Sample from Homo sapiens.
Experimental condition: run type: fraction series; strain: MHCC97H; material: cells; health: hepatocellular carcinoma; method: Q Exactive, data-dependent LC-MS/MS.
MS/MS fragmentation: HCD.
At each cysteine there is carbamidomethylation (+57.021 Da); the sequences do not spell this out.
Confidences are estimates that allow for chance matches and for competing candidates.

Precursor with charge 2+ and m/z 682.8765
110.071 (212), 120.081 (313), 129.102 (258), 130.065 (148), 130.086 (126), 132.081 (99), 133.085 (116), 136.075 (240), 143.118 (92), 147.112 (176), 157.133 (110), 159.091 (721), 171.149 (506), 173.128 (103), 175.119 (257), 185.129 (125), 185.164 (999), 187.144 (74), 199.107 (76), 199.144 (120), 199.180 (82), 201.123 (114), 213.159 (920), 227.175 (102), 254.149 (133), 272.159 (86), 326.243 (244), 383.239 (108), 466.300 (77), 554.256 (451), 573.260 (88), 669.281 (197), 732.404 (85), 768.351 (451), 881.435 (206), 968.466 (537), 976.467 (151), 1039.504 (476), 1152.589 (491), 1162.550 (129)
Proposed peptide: VILASIVDSYER - 99%
Precursor error: +2.7 ppm | Matched intensity: 64% | Cleavages seen: 8 of 11 | Species: Homo sapiens | Neutral mass: 1363.738 Da | Stretches of unproven order: V1-I2, S9-E11
Peak identities: Imm-Y 136.075, internal-LA-CO 157.133, internal-SI-CO 173.128, y1+ 175.119, internal-LA 185.129, a2+ 185.164, internal-IL-CO 199.180, internal-SI 201.123, b2+ 213.159, internal-IL 227.175, internal-LAS-H2O 254.149, internal-LAS 272.159, b3+ 326.243, b5-H2O+ 466.300, y4+ 554.256, y5+ 669.281, y6+ 768.351, y7+ 881.435, y8+ 968.466, y9+ 1039.504, y10+ 1152.589